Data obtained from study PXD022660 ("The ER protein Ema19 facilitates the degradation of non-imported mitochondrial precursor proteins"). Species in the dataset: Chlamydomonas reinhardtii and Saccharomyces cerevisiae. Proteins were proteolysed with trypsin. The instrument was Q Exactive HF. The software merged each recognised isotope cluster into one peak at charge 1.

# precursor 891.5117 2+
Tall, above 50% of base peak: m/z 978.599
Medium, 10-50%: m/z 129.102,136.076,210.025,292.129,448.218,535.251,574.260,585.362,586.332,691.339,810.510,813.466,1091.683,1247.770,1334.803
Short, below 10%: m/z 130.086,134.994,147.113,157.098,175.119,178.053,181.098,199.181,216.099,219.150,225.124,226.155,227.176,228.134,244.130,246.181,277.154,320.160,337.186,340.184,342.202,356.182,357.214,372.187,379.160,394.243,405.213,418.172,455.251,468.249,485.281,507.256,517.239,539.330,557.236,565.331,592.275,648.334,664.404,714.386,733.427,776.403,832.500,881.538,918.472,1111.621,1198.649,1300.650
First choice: (+43.01)-IYQSGVIPAPKPIEVK (prob. 90%)
Chemical formula: C83H136N20O23 | Calculated mass: 1781.0087 Da | Intensity explained: 74% | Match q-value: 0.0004 | Protein match: Serine/threonine-protein kinase RIO1 (RIO1, Q12196) | Precursor neutral mass: 1781.009 Da | Residues the ladder does not order: P10-K11, P12-E14
Peak identities:
mz,ion
978.599,y9
1091.683,y10
574.260,b5-H2O
810.510,y7
292.129,internal YQ
585.362,y5
136.076,imm Y
1334.803,y13
129.102,a1
813.466,y15^2+
535.251,b4
1247.770,y12
448.218,b3
691.339,b6
226.155,internal PK
320.160,b2
592.275,b5
147.113,y1
246.181,y2
507.256,a4
157.098,b1
517.239,b4-H2O
379.160,internal YQS
664.404,internal PKPIEV
357.214,y3-H2O
216.099,internal QS
130.086,y1-NH3
244.130,internal SGV
394.243,internal PAPK
342.202,internal IEV
372.187,internal QSGV
881.538,y8
340.184,internal PIE
565.331,internal PKPIE